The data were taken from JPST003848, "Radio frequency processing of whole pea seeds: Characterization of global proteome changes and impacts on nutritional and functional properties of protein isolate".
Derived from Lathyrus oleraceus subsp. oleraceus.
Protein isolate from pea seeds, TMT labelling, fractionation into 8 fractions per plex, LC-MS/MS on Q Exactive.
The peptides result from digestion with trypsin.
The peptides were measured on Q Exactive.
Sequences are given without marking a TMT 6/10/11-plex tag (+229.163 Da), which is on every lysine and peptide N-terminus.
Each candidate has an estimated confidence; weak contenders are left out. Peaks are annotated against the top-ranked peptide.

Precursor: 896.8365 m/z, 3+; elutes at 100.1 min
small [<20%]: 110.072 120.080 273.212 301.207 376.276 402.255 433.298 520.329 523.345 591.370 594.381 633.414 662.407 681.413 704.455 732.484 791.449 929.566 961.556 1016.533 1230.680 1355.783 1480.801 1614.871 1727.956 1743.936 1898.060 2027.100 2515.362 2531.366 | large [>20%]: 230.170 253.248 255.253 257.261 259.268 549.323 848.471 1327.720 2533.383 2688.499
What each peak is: no ion series assigned
Peptide matches: no peptide assigned